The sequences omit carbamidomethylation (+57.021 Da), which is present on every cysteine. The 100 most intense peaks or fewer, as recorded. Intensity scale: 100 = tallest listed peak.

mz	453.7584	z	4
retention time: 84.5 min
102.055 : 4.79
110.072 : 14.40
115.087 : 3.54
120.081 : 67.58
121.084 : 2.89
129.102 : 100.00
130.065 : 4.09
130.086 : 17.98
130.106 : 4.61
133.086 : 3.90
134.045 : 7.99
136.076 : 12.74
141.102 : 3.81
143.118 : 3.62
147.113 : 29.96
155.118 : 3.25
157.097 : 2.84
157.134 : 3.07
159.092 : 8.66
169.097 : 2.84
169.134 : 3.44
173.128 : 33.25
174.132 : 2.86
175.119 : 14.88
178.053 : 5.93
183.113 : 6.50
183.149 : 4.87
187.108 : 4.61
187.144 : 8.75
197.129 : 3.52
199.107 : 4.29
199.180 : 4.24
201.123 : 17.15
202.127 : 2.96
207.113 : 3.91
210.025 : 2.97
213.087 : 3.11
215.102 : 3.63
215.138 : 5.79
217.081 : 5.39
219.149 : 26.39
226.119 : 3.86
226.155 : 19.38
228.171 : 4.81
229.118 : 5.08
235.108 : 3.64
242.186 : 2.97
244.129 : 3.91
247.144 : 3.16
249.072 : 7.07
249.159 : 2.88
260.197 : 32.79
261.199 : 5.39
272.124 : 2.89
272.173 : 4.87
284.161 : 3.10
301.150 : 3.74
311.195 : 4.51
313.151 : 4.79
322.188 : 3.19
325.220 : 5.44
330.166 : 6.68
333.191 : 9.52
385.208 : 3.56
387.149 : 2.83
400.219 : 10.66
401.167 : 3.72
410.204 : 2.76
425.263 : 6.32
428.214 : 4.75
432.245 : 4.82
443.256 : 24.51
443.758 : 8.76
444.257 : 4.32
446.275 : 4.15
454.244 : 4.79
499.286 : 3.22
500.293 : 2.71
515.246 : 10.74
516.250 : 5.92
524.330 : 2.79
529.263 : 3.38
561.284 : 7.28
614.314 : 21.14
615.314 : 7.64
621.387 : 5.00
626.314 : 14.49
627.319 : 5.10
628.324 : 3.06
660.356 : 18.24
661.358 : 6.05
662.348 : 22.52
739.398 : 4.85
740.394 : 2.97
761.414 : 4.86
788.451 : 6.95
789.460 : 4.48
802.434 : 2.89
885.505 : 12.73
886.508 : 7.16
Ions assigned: 147.113 -> y_1; 260.197 -> y_2; 432.245 -> y_4; 561.284 -> y_5; 660.356 -> y_6; 788.451 -> y_7; 885.505 -> y_8; 443.256 -> y_8^2; 228.171 -> b_2; 400.219 -> b_4; 499.286 -> b_5; 614.314 -> b_6; 129.102 -> y_1-H2O; 130.086 -> y_1-NH3; 242.186 -> y_2-H2O; 272.124 -> internal GDV; 301.150 -> internal KGD; 387.149 -> internal GDVD; 401.167 -> internal VEGD; 626.314 -> internal PKVEGD; 102.055 -> E immonium; 130.106 -> y_1-H2O isotope; 261.199 -> y_2 isotope; 443.758 -> y_8^2 isotope; 444.257 -> y_8^2 2nd isotope; 615.314 -> b_6 isotope; 627.319 -> internal PKVEGD isotope; 628.324 -> internal PKVEGD 2nd isotope; 661.358 -> y_6 isotope; 789.460 -> y_7 isotope; 886.508 -> y_8 isotope
Suggested sequence: VKGDVDISLPKVEGDLK
ID confidence: low, 55%
Not ruled out: VKGDVDVTLPKVEGDLK [low, 45%]
The evidence is split between these peptides.
Neutral mass: 1811.004 Da

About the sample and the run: Sample: Homo sapiens. Sample conditions: material: peripheral blood mononuclear cells; treatment: untreated control; extract: nuclear proteins; method: Q Exactive LC-MS/MS. Enzymatic digestion was performed using trypsin. Peptide fragmentation: HCD.